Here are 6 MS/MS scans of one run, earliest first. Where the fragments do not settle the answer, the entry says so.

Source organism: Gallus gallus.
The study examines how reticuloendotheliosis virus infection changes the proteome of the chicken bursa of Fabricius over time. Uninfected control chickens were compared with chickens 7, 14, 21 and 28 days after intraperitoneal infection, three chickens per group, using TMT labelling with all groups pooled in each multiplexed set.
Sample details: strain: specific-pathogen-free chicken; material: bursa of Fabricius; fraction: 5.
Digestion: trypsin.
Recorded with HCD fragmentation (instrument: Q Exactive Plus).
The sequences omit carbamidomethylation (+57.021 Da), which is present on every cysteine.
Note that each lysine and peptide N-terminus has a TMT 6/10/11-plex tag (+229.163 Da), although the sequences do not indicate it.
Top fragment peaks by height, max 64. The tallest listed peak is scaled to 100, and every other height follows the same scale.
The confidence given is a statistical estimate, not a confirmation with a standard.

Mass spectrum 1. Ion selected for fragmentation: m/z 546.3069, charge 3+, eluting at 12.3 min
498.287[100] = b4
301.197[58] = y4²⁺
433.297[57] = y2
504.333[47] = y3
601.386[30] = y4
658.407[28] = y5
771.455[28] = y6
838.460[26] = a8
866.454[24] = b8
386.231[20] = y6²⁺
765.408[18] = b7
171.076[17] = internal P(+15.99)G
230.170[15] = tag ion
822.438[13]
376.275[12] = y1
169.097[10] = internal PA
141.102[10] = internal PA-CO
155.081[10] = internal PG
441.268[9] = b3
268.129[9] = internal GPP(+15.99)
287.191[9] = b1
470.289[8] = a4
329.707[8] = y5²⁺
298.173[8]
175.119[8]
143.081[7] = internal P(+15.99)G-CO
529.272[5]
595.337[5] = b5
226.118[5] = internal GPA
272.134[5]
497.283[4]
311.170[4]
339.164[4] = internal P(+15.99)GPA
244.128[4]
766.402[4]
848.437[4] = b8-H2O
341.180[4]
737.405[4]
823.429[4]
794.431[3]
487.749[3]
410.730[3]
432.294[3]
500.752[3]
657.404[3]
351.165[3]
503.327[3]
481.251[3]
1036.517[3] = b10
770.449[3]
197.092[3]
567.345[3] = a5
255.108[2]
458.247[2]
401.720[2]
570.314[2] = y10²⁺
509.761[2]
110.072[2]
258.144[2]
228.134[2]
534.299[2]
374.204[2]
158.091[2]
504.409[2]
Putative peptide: GPGGPP(+15.99)GTP(+15.99)GPAGK
How sure: 0.75

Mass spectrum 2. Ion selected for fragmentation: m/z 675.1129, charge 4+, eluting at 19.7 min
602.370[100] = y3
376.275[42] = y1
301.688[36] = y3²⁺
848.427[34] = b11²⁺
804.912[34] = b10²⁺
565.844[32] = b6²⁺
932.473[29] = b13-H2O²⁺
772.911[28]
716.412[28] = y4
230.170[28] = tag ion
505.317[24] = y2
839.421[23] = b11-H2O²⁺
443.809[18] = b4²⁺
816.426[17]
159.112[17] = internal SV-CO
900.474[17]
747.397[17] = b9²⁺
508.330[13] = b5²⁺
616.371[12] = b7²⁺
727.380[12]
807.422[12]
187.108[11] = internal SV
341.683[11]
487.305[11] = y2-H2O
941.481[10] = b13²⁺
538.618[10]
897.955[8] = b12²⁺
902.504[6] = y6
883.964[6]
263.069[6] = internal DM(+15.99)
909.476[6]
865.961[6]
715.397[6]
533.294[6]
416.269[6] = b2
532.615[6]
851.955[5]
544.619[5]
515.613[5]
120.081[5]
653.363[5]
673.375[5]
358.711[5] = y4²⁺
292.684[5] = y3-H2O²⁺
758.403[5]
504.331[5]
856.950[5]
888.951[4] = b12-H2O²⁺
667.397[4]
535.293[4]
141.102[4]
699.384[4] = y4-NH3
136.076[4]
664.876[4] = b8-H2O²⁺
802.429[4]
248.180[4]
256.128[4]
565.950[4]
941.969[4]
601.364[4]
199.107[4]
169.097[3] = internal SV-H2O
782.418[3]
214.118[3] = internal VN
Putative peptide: SVLKEDTDM(+15.99)DSVSVNPEK with an M+1 precursor
How sure: 0.99
Explained intensity: 71% | Backbone bonds with an ion: 14 of 17 | From protein: Marker of proliferation Ki-67 (MKI67, A0A8V0XI12)

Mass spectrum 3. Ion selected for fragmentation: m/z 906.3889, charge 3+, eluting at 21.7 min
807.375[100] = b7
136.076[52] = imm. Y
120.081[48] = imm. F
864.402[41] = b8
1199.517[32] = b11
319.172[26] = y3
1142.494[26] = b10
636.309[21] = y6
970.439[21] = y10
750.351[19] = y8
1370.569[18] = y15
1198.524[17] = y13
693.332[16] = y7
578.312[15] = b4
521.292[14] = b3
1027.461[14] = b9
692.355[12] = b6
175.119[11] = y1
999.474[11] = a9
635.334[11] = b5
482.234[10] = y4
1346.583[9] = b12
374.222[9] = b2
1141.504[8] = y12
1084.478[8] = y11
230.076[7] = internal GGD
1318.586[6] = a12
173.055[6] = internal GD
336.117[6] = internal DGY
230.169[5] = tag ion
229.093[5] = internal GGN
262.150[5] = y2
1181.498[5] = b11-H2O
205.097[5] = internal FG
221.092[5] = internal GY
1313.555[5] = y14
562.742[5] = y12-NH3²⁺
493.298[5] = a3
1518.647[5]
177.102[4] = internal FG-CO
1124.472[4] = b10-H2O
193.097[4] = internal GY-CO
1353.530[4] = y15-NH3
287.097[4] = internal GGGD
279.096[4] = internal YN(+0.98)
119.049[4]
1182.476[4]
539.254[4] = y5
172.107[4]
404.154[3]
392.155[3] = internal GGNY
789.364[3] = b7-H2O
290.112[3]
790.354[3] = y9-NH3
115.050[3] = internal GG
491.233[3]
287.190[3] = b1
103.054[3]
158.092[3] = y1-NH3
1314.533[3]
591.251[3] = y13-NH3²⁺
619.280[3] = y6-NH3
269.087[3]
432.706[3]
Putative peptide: GSFGGGDGYN(+0.98)GFGDGGNYGGGPGYGSR with an M+1 precursor
How sure: 0.90
Explained intensity: 95% | Backbone bonds with an ion: 25 of 26 | From protein: Heteroous nuclear ribonucleoprotein A3 (HNRNPA3, A0A1D5PXH1)

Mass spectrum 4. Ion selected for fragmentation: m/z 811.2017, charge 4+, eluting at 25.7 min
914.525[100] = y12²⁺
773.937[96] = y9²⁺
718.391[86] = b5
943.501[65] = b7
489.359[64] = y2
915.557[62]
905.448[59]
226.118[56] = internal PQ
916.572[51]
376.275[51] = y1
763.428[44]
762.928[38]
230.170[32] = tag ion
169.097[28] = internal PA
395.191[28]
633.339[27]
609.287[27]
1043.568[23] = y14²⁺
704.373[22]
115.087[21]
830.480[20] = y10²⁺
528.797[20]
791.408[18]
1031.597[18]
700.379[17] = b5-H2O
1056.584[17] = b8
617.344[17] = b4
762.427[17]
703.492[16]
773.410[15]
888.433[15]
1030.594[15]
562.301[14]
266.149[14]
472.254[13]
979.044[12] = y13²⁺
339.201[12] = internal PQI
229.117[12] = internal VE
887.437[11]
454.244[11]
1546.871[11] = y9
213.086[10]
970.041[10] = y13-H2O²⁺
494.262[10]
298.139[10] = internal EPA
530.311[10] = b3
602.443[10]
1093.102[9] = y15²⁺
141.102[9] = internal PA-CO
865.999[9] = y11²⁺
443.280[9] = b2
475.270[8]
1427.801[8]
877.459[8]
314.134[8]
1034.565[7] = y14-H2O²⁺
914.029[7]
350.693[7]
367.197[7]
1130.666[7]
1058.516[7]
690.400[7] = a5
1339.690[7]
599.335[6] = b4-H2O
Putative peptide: NVSSTPQIVEEPALPTKEEEDIK with an M+1 precursor
How sure: 0.99
Explained intensity: 54% | Backbone bonds with an ion: 14 of 22 | From protein: AT-hook containing transcription factor 1 (AHCTF1, A0A8V0Y5R2)

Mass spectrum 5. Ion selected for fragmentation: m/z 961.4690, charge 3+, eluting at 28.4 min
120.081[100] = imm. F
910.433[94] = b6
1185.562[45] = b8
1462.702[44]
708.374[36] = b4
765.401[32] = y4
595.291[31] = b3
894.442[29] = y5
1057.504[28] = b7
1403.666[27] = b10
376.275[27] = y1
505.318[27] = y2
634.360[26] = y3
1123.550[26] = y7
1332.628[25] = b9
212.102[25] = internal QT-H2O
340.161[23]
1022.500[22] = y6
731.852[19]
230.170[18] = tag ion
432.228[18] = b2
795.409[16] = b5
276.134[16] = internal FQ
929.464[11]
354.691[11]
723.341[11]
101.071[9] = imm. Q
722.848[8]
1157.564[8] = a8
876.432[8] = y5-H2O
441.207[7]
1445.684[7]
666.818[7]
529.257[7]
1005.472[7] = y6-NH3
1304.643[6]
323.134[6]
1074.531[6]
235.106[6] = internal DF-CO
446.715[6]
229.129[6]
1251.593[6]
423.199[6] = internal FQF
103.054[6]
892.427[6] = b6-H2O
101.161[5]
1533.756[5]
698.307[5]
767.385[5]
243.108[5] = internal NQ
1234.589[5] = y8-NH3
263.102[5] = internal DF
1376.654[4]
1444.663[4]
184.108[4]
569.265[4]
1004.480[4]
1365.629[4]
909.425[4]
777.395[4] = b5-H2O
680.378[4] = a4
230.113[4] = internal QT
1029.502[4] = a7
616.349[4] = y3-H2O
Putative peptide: SDYISDFQFAP(+15.99)NQTQEMEEK with an M+1 precursor
How sure: 0.90
Explained intensity: 75% | Backbone bonds with an ion: 16 of 19 | From protein: Erythrocyte membrane protein band 4.1 like 2 (EPB41L2, A0A8V0XPT4)

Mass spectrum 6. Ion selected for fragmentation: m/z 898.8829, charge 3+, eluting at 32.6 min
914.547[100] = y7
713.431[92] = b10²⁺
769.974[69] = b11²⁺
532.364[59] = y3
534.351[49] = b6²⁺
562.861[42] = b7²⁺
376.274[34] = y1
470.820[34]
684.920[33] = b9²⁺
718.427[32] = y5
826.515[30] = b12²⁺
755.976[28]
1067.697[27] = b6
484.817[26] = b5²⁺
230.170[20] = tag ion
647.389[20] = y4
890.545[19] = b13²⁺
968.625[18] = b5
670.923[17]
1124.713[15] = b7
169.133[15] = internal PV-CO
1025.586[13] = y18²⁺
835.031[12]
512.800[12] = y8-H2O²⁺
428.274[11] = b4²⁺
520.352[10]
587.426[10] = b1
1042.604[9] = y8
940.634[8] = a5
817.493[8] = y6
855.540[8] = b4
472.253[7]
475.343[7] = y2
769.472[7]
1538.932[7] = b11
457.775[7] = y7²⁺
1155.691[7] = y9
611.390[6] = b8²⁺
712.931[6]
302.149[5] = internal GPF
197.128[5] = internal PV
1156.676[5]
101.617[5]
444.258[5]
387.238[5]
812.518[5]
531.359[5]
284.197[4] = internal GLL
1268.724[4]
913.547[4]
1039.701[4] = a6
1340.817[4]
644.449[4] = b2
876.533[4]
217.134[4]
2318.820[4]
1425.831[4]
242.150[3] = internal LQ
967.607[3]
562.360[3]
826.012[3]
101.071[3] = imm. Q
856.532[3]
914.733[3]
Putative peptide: KGPNIVGPFGLLQPVADGVK with an M+1 precursor
How sure: 0.99
Explained intensity: 81% | Backbone bonds with an ion: 18 of 19